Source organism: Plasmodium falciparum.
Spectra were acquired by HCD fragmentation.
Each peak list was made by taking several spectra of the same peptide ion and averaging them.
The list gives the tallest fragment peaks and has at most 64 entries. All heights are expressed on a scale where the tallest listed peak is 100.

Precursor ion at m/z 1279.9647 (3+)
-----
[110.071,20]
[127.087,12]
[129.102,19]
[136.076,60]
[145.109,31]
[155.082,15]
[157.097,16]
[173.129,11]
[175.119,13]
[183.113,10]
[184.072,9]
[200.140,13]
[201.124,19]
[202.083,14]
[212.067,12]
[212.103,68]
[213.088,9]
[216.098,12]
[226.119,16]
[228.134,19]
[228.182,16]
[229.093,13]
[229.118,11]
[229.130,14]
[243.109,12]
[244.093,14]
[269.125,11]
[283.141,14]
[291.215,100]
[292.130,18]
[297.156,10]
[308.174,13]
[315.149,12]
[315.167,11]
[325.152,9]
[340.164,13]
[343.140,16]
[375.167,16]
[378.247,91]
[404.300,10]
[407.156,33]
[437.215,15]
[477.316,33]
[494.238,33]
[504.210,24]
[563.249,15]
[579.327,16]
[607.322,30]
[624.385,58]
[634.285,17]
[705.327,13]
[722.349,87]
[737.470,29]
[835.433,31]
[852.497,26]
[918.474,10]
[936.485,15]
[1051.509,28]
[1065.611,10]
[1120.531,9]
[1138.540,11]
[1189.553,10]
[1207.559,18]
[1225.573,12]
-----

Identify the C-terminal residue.
Lysine (K).

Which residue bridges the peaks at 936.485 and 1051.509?
The gap is 115.024, which matches aspartate (D), residue mass 115.027.

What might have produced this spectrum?
[iTRAQ4plex]-YEGIDLTDSSPNYELSLNSLSDSQNVDIFVSK[iTRAQ4plex]
Est. probability: 0.99

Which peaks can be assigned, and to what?
- Y immonium, 136.076
- whole tag, 145.109
- internal-LS-28, 173.129
- internal-LS-18, 183.113
- internal-NS-18, 184.072
- internal-LN-28, 200.140
- internal-LS, 201.124
- internal-NS, 202.083
- internal-PN, 212.103
- internal-SQ, 216.098
- internal-LN, 228.134
- internal-ID, 229.118
- internal-QN, 243.109
- y1, 291.215
- internal-SLN-18, 297.156
- b1, 308.174
- internal-SLN, 315.167
- internal-PNY, 375.167
- y2, 378.247
- internal-NYE, 407.156
- b2, 437.215
- y3, 477.316
- b3, 494.238
- internal-PNYE, 504.210
- a4, 579.327
- b4, 607.322
- y4, 624.385
- b5, 722.349
- y5, 737.470
- b6, 835.433
- y6, 852.497
- b7-18, 918.474
- b7, 936.485
- b8, 1051.509
- y8, 1065.611
- b9-18, 1120.531
- b9, 1138.540
- b10-18, 1207.559
- b10, 1225.573